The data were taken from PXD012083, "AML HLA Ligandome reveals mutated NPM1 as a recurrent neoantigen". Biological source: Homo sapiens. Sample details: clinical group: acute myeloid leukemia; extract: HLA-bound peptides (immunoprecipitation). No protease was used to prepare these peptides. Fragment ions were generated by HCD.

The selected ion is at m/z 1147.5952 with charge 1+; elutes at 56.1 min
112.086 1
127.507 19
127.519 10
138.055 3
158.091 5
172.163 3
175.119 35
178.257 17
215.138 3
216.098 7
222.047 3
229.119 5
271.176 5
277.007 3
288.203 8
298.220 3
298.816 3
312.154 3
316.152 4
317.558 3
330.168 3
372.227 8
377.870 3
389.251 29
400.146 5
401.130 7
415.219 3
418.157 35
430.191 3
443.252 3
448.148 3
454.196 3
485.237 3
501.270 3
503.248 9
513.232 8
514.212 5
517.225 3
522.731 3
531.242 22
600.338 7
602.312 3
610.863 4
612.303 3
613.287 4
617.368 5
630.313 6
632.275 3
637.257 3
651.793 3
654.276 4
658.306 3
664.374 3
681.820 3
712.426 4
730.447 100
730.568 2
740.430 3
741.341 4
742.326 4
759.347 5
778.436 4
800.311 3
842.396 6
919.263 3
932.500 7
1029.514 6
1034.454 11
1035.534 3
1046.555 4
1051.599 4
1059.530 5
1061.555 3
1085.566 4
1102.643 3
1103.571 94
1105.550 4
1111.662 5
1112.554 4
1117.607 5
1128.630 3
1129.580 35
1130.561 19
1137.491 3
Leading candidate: TNSDIVETLR [high]
Calculated mass: 1146.5881 Da
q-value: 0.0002
Protein: Myocyte-specific enhancer factor 2C (MEF2C, Q06413)
Protein positions: 80-89
Order taken from the database: S3-D4
Interpreted peaks:
ion	m/z
Imm-R-NH3	112.086
y1	175.119
int TL	215.138
b2	216.098
int DI	229.119
y2	288.203
int VET-H2O	312.154
int SDI	316.152
int VET	330.168
y3	389.251
int SDIV	415.219
b4	418.157
int NSDI	430.191
int IVET	443.252
a5	503.248
b5-H2O	513.232
b5-NH3	514.212
b5	531.242
y5-NH3	600.338
a6	602.312
b6-H2O	612.303
b6-NH3	613.287
y5	617.368
b6	630.313
y6	730.447
b7-H2O	741.341
b7-NH3	742.326
b7	759.347
b8-H2O	842.396
y8	932.500
y9-NH3	1029.514
y9	1046.555
p-H2O	1129.580
p-NH3	1130.561